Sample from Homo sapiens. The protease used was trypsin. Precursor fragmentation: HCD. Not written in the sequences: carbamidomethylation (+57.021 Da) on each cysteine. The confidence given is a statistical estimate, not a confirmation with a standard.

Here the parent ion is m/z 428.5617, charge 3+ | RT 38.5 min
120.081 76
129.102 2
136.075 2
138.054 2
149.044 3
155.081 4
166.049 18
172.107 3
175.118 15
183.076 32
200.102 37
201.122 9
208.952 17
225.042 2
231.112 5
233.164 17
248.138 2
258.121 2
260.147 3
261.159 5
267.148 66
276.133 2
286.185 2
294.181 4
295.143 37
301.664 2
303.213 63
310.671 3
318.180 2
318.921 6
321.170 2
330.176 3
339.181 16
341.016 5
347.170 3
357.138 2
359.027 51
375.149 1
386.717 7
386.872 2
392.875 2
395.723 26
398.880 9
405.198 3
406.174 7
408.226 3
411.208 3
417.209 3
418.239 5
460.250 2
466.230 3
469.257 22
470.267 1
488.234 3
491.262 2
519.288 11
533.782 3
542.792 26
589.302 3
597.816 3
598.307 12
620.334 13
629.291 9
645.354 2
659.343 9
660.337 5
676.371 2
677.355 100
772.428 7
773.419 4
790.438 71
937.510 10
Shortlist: {"AQFFLGTTN[Deamidated]KR": "secure"}
Modified residues: deamidation on N9
Precursor mass error: -2.9 ppm
Protein match: Armadillo repeat-containing protein 1 (ARMC1, Q9NVT9)
Species: Homo sapiens
Measured neutral mass: 1282.663 Da
Order not shown by the fragments: A1-Q2
What each peak is:
175.118,y1
303.213,y2
418.239,y3
519.288,y4
260.147,y4^2
620.334,y5
310.671,y5^2
677.355,y6
339.181,y6^2
790.438,y7
395.723,y7^2
937.510,y8
469.257,y8^2
542.792,y9^2
200.102,b2
347.170,b3
286.185,y2-NH3
301.664,y5-H2O^2
659.343,y6-H2O
330.176,y6-H2O^2
772.428,y7-H2O
773.419,y7-NH3
386.717,y7-H2O^2
460.250,y8-H2O^2
533.782,y9-H2O^2
597.816,y10-H2O^2
598.307,y10-NH3^2
183.076,b2-NH3
172.107,a2
233.164,int. FL-CO
248.138,int. QF-CO
261.159,int. FL
267.148,int. FF-CO
276.133,int. QF
295.143,int. FF
318.180,int. FLG
375.149,int. GTTN[Deamidated]
408.226,int. FFL
120.081,Imm-F